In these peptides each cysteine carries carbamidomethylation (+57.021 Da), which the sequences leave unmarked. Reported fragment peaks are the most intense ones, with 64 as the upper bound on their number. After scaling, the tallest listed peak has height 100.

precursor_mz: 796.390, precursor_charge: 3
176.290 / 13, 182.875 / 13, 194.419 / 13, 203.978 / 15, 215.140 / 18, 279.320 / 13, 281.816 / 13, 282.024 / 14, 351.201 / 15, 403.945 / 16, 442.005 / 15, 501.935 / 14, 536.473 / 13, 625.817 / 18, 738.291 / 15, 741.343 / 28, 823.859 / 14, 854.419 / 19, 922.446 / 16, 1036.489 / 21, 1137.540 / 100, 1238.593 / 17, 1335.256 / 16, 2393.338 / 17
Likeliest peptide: YSRLEICNLTPDALTSNEYK
Conf.: 90%
Modified residues: only the fixed ones
Formula: C103H163N27O36S
Theoretical neutral mass: 2386.1475 Da
Matched intensity: 51%
Bonds covered: 6 of 19
From protein: Calpain-2 catalytic subunit (LOC115597147, A0A671YMV5)
Position in protein: 335-354
Taxon: Sparus aurata
Peak annotations: LT internal (215.14), b10(2+) (625.82), y6 (741.34), y7 (854.42), b7 (922.45), b8 (1036.49), y10 (1137.54), y11 (1238.59)

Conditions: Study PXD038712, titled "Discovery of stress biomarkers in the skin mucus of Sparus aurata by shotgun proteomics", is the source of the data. The sample was obtained from Sparus aurata. The sample: material: skin mucus; treatment: hypoxia. Proteolytic enzyme: trypsin. Spectrometer: Q Exactive.